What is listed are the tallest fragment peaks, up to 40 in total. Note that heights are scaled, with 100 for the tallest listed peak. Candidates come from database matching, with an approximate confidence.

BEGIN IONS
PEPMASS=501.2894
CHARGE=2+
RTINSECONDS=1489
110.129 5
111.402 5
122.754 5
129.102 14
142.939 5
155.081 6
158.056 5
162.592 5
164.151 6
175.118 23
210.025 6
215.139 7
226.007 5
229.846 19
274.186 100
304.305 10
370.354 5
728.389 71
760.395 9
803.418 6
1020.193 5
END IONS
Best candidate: SSVAAAQLVR
Reliability: very low, 35%
Other contenders: another sequence or form (moderate, 65%)
Measured neutral mass: 1000.564 Da
Labelled peaks: 175.118 y1; 274.186 y2; 728.389 b8

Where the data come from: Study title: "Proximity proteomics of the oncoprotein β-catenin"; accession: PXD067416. Taxonomy: Homo sapiens. Sample conditions: strain: HEK293T; material: cells, streptavidin pull-down of biotinylated proteins; treatment: biotin; dose: 500 µM biotin; time: 0.5 h biotin labelling; medium: DMEM with 10% fetal bovine serum. Proteins were cut into peptides with trypsin. MS/MS on LTQ Orbitrap Velos, fragmentation by HCD.